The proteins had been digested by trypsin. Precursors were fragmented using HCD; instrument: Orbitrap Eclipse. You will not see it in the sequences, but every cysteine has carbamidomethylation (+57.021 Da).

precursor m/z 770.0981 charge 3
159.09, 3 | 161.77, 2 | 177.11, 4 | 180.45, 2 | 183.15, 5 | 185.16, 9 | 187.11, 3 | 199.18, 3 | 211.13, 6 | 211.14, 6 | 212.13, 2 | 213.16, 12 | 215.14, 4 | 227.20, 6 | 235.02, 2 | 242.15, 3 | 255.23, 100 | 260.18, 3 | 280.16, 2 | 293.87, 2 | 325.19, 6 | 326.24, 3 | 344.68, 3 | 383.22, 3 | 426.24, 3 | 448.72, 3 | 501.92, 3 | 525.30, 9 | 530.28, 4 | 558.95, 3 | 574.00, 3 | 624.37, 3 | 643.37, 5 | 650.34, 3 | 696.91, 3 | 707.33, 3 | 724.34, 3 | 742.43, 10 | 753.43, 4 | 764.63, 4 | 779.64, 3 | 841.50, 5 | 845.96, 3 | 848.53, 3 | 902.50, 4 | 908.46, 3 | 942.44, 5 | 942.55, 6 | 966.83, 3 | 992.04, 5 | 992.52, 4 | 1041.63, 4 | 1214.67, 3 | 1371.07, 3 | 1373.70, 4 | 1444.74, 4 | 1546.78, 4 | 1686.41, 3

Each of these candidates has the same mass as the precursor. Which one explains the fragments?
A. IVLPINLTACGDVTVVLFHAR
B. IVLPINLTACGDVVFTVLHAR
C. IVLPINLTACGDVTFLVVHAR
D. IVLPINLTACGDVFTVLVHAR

A, which is IVLPINLTACGDVTVVLFHAR.

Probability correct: 99%
Ions assigned: 185.16 [a2], 213.16 [b2], 325.19 [internal-PIN], 326.24 [b3], 383.22 [y3], 530.28 [y4], 643.37 [y5], 742.43 [y6], 841.50 [y7], 942.55 [y8], 992.04 [y18 2+], 1041.63 [y9], 1373.70 [y12], 1444.74 [y13]